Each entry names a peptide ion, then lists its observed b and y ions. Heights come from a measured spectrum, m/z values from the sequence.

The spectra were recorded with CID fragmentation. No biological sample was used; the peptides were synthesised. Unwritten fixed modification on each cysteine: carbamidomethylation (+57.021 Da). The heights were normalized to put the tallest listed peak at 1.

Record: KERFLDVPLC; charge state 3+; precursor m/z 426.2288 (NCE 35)
m=179.048 i=0.24 <y(1)+>,
m=258.145 i=0.01 <b(2)+>,
m=281.161 i=0.01 <b(4)++>,
m=292.133 i=0.01 <y(2)+>,
m=389.185 i=0.01 <y(3)+>,
m=395.216 i=0.01 <b(6)++>,
m=414.246 i=0.01 <b(3)+>,
m=444.751 i=0.03 <b(7)++>,
m=488.254 i=0.01 <y(4)+>,
m=493.277 i=0.05 <b(8)++>,
m=549.819 i=1.00 <b(9)++>,
m=561.314 i=0.01 <b(4)+>,
m=574.792 i=0.01 <y(9)++>,
m=603.281 i=0.01 <y(5)+>,
m=674.398 i=0.01 <b(5)+>,
m=789.425 i=0.01 <b(6)+>,
m=888.494 i=0.01 <b(7)+>

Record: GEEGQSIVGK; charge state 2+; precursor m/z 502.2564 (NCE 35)
m=147.113 i=0.03 <y(1)+>,
m=187.071 i=0.46 <b(2)+>,
m=204.134 i=0.63 <y(2)+>,
m=303.203 i=0.65 <y(3)+>,
m=316.114 i=0.21 <b(3)+>,
m=316.192 i=0.21 <y(6)++>,
m=344.703 i=0.01 <y(7)++>,
m=373.135 i=0.06 <b(4)+>,
m=409.224 i=0.40 <y(8)++>,
m=416.287 i=0.14 <y(4)+>,
m=588.226 i=0.07 <b(6)+>,
m=631.377 i=0.14 <y(6)+>,
m=688.399 i=0.84 <y(7)+>,
m=701.310 i=0.28 <b(7)+>,
m=800.378 i=0.78 <b(8)+>,
m=817.441 i=1.00 <y(8)+>,
m=857.400 i=0.07 <b(9)+>

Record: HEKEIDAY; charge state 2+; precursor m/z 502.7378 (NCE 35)
m=182.081 i=0.24 <y(1)+>,
m=253.118 i=0.22 <y(2)+>,
m=262.627 i=0.01 <b(4)++>,
m=267.109 i=0.16 <b(2)+>,
m=319.169 i=0.08 <b(5)++>,
m=368.145 i=0.20 <y(3)+>,
m=376.682 i=0.30 <b(6)++>,
m=395.204 i=0.04 <b(3)+>,
m=412.201 i=1.00 <b(7)++>,
m=481.229 i=0.03 <y(4)+>,
m=524.246 i=0.04 <b(4)+>,
m=610.272 i=0.01 <y(5)+>,
m=637.330 i=0.39 <b(5)+>,
m=738.367 i=0.27 <y(6)+>,
m=752.357 i=0.48 <b(6)+>,
m=823.394 i=0.28 <b(7)+>,
m=867.409 i=0.25 <y(7)+>

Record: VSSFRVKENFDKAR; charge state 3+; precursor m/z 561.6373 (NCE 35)
m=175.119 i=0.11 <y(1)+>,
m=187.108 i=0.04 <b(2)+>,
m=245.143 i=0.01 <y(4)++>,
m=246.156 i=0.03 <y(2)+>,
m=274.140 i=0.20 <b(3)+>,
m=289.158 i=0.01 <b(5)++>,
m=318.677 i=0.04 <y(5)++>,
m=374.251 i=0.36 <y(3)+>,
m=375.698 i=0.24 <y(6)++>,
m=421.208 i=0.26 <b(4)+>,
m=440.220 i=0.07 <y(7)++>,
m=467.261 i=0.13 <b(8)++>,
m=489.278 i=0.17 <y(4)+>,
m=504.267 i=0.22 <y(8)++>,
m=524.283 i=0.21 <b(9)++>,
m=577.309 i=0.04 <b(5)+>,
m=597.817 i=0.02 <b(10)++>,
m=636.346 i=0.20 <y(5)+>,
m=655.330 i=0.09 <b(11)++>,
m=676.378 i=0.05 <b(6)+>,
m=705.386 i=0.17 <y(11)++>,
m=719.378 i=0.04 <b(12)++>,
m=748.902 i=0.67 <y(12)++>,
m=750.389 i=0.21 <y(6)+>,
m=754.896 i=0.07 <b(13)++>,
m=792.418 i=1.00 <y(13)++>,
m=804.473 i=0.10 <b(7)+>,
m=879.432 i=0.07 <y(7)+>,
m=933.515 i=0.05 <b(8)+>,
m=1007.527 i=0.01 <y(8)+>,
m=1047.558 i=0.01 <b(9)+>,
m=1106.595 i=0.01 <y(9)+>,
m=1194.627 i=0.01 <b(10)+>,
m=1309.654 i=0.01 <b(11)+>,
m=1409.765 i=0.01 <y(11)+>

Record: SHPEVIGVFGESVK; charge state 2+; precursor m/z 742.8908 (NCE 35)
m=225.098 i=0.17 <b(2)+>,
m=246.181 i=0.01 <y(2)+>,
m=322.151 i=0.01 <b(3)+>,
m=333.213 i=0.01 <y(3)+>,
m=383.211 i=0.01 <y(7)++>,
m=410.222 i=0.01 <b(8)++>,
m=411.721 i=0.01 <y(8)++>,
m=451.194 i=0.03 <b(4)+>,
m=462.256 i=0.01 <y(4)+>,
m=468.263 i=0.01 <y(9)++>,
m=512.267 i=0.01 <b(10)++>,
m=519.277 i=0.03 <y(5)+>,
m=550.262 i=0.06 <b(5)+>,
m=576.788 i=0.01 <b(11)++>,
m=582.319 i=0.01 <y(11)++>,
m=620.304 i=0.01 <b(12)++>,
m=630.845 i=0.25 <y(12)++>,
m=663.346 i=0.08 <b(6)+>,
m=666.346 i=0.07 <y(6)+>,
m=669.838 i=0.01 <b(13)++>,
m=699.375 i=0.03 <y(13)++>,
m=720.367 i=0.03 <b(7)+>,
m=765.414 i=0.03 <y(7)+>,
m=819.436 i=0.05 <b(8)+>,
m=822.436 i=0.19 <y(8)+>,
m=935.520 i=0.13 <y(9)+>,
m=966.504 i=0.03 <b(9)+>,
m=1023.526 i=0.01 <b(10)+>,
m=1034.588 i=0.06 <y(10)+>,
m=1152.568 i=0.02 <b(11)+>,
m=1163.631 i=0.02 <y(11)+>,
m=1239.600 i=0.01 <b(12)+>,
m=1260.683 i=1.00 <y(12)+>,
m=1338.669 i=0.01 <b(13)+>,
m=1397.742 i=0.01 <y(13)+>

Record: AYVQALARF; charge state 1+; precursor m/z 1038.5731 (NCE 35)
m=322.187 i=0.02 <y(2)+>,
m=334.176 i=0.05 <b(3)+>,
m=393.224 i=0.04 <y(3)+>,
m=462.235 i=0.09 <b(4)+>,
m=506.309 i=0.09 <y(4)+>,
m=533.272 i=0.20 <b(5)+>,
m=577.346 i=0.14 <y(5)+>,
m=646.356 i=0.24 <b(6)+>,
m=705.404 i=0.05 <y(6)+>,
m=717.393 i=0.21 <b(7)+>,
m=804.473 i=0.07 <y(7)+>,
m=873.494 i=1.00 <b(8)+>,
m=967.536 i=0.04 <y(8)+>

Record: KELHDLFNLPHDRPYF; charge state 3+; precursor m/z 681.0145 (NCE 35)
m=258.145 i=0.02 <b(2)+>,
m=312.161 i=0.01 <b(5)++>,
m=329.150 i=0.02 <y(2)+>,
m=349.169 i=0.01 <y(5)++>,
m=368.703 i=0.03 <b(6)++>,
m=371.229 i=0.03 <b(3)+>,
m=417.698 i=0.20 <y(6)++>,
m=426.202 i=0.06 <y(3)+>,
m=442.237 i=0.04 <b(7)++>,
m=508.288 i=0.07 <b(4)+>,
m=522.767 i=0.03 <y(8)++>,
m=555.801 i=0.21 <b(9)++>,
m=579.788 i=0.05 <y(9)++>,
m=582.303 i=0.16 <y(4)+>,
m=604.327 i=0.05 <b(10)++>,
m=623.315 i=0.16 <b(5)+>,
m=653.322 i=0.09 <y(10)++>,
m=672.857 i=0.03 <b(11)++>,
m=697.330 i=0.20 <y(5)+>,
m=709.864 i=0.13 <y(11)++>,
m=730.370 i=0.07 <b(12)++>,
m=736.399 i=0.06 <b(6)+>,
m=767.378 i=0.24 <y(12)++>,
m=808.421 i=0.11 <b(13)++>,
m=834.389 i=0.19 <y(6)+>,
m=835.907 i=0.27 <y(13)++>,
m=856.947 i=0.02 <b(14)++>,
m=883.467 i=0.08 <b(7)+>,
m=892.449 i=0.37 <y(14)++>,
m=931.442 i=1.00 <y(7)+>,
m=938.479 i=0.10 <b(15)++>,
m=956.971 i=0.33 <y(15)++>,
m=997.510 i=0.11 <b(8)+>,
m=1044.526 i=0.05 <y(8)+>,
m=1110.594 i=0.23 <b(9)+>,
m=1158.569 i=0.04 <y(9)+>,
m=1207.647 i=0.01 <b(10)+>,
m=1305.637 i=0.02 <y(10)+>,
m=1344.706 i=0.01 <b(11)+>,
m=1418.722 i=0.01 <y(11)+>,
m=1459.733 i=0.01 <b(12)+>,
m=1533.749 i=0.01 <y(12)+>

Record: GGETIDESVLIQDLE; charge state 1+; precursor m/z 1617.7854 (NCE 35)
m=458.225 i=0.01 <b(5)+>,
m=504.230 i=0.03 <y(4)+>,
m=573.251 i=0.03 <b(6)+>,
m=617.314 i=0.02 <y(5)+>,
m=702.294 i=0.06 <b(7)+>,
m=730.398 i=0.13 <y(6)+>,
m=789.326 i=0.03 <b(8)+>,
m=829.467 i=0.06 <y(7)+>,
m=888.395 i=0.27 <b(9)+>,
m=916.499 i=0.09 <y(8)+>,
m=1001.479 i=0.64 <b(10)+>,
m=1045.541 i=0.11 <y(9)+>,
m=1114.563 i=1.00 <b(11)+>,
m=1160.568 i=0.08 <y(10)+>,
m=1242.621 i=0.36 <b(12)+>,
m=1273.652 i=0.03 <y(11)+>,
m=1357.648 i=0.81 <b(13)+>,
m=1374.700 i=0.03 <y(12)+>,
m=1470.732 i=0.96 <b(14)+>,
m=1503.742 i=0.02 <y(13)+>,
m=1560.764 i=0.01 <y(14)+>

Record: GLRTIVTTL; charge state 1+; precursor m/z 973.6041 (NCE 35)
m=327.214 i=0.26 <b(3)+>,
m=334.197 i=0.01 <y(3)+>,
m=428.262 i=0.17 <b(4)+>,
m=433.266 i=0.01 <y(4)+>,
m=541.346 i=0.30 <b(5)+>,
m=546.350 i=0.03 <y(5)+>,
m=640.414 i=0.34 <b(6)+>,
m=647.397 i=0.02 <y(6)+>,
m=741.462 i=0.21 <b(7)+>,
m=803.499 i=0.22 <y(7)+>,
m=842.509 i=1.00 <b(8)+>,
m=916.583 i=0.07 <y(8)+>

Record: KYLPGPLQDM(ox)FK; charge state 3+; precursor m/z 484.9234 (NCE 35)
m=147.113 i=0.02 <y(1)+>,
m=203.128 i=0.01 <b(3)++>,
m=221.112 i=0.01 <y(3)++>,
m=251.655 i=0.01 <b(4)++>,
m=278.625 i=0.01 <y(4)++>,
m=280.166 i=0.01 <b(5)++>,
m=292.166 i=0.03 <b(2)+>,
m=294.181 i=0.04 <y(2)+>,
m=328.692 i=0.43 <b(6)++>,
m=342.655 i=0.19 <y(5)++>,
m=385.234 i=0.34 <b(7)++>,
m=405.250 i=0.44 <b(3)+>,
m=441.217 i=0.05 <y(3)+>,
m=447.723 i=0.24 <y(7)++>,
m=449.263 i=0.14 <b(8)++>,
m=476.234 i=0.23 <y(8)++>,
m=502.302 i=0.04 <b(4)+>,
m=506.777 i=0.02 <b(9)++>,
m=524.760 i=0.69 <y(9)++>,
m=556.244 i=0.35 <y(4)+>,
m=559.324 i=0.64 <b(5)+>,
m=580.294 i=0.07 <b(10)++>,
m=581.302 i=0.04 <y(10)++>,
m=653.829 i=0.12 <b(11)++>,
m=656.377 i=0.02 <b(6)+>,
m=662.834 i=0.07 <y(11)++>,
m=684.302 i=1.00 <y(5)+>,
m=769.461 i=0.09 <b(7)+>,
m=797.386 i=0.10 <y(6)+>,
m=894.439 i=0.01 <y(7)+>,
m=897.519 i=0.01 <b(8)+>,
m=951.460 i=0.01 <y(8)+>,
m=1048.513 i=0.01 <y(9)+>

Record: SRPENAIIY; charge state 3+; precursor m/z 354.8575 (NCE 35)
m=171.100 i=0.01 <b(3)++>,
m=182.081 i=0.57 <y(1)+>,
m=244.140 i=0.41 <b(2)+>,
m=328.162 i=0.02 <b(6)++>,
m=341.193 i=0.04 <b(3)+>,
m=384.704 i=0.58 <b(7)++>,
m=408.249 i=0.01 <y(3)+>,
m=441.246 i=1.00 <b(8)++>,
m=470.236 i=0.01 <b(4)+>,
m=479.286 i=0.01 <y(4)+>,
m=488.267 i=0.26 <y(8)++>,
m=584.279 i=0.01 <b(5)+>,
m=593.329 i=0.01 <y(5)+>,
m=768.400 i=0.01 <b(7)+>,
m=819.425 i=0.01 <y(7)+>

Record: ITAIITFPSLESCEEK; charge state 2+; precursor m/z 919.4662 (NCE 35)
m=276.155 i=0.01 <y(2)+>,
m=286.176 i=0.02 <b(3)+>,
m=399.260 i=0.07 <b(4)+>,
m=405.198 i=0.01 <y(3)+>,
m=491.213 i=0.01 <y(8)++>,
m=512.344 i=0.05 <b(5)+>,
m=539.740 i=0.01 <y(9)++>,
m=565.229 i=0.02 <y(4)+>,
m=613.274 i=0.04 <y(10)++>,
m=613.392 i=0.04 <b(6)+>,
m=652.261 i=0.05 <y(5)+>,
m=663.798 i=0.01 <y(11)++>,
m=720.340 i=0.01 <y(12)++>,
m=760.460 i=0.15 <b(7)+>,
m=776.882 i=0.02 <y(13)++>,
m=781.303 i=0.04 <y(6)+>,
m=857.513 i=0.01 <b(8)+>,
m=862.924 i=0.01 <y(15)++>,
m=894.387 i=0.01 <y(7)+>,
m=944.545 i=0.01 <b(9)+>,
m=981.419 i=0.03 <y(8)+>,
m=1057.629 i=0.01 <b(10)+>,
m=1078.472 i=1.00 <y(9)+>,
m=1186.672 i=0.01 <b(11)+>,
m=1225.541 i=0.25 <y(10)+>,
m=1273.704 i=0.01 <b(12)+>,
m=1326.588 i=0.29 <y(11)+>,
m=1433.734 i=0.01 <b(13)+>,
m=1439.672 i=0.11 <y(12)+>,
m=1552.756 i=0.01 <y(13)+>,
m=1562.777 i=0.01 <b(14)+>,
m=1623.793 i=0.01 <y(14)+>,
m=1691.820 i=0.01 <b(15)+>,
m=1724.841 i=0.01 <y(15)+>

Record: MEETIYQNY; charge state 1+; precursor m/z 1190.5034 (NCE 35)
m=390.133 i=0.17 <b(3)+>,
m=424.183 i=0.16 <y(3)+>,
m=491.181 i=0.13 <b(4)+>,
m=587.246 i=1.00 <y(4)+>,
m=604.265 i=0.42 <b(5)+>,
m=700.330 i=0.23 <y(5)+>,
m=767.328 i=0.48 <b(6)+>,
m=801.378 i=0.20 <y(6)+>,
m=895.387 i=0.71 <b(7)+>,
m=930.420 i=0.18 <y(7)+>,
m=1009.430 i=0.81 <b(8)+>,
m=1059.463 i=0.01 <y(8)+>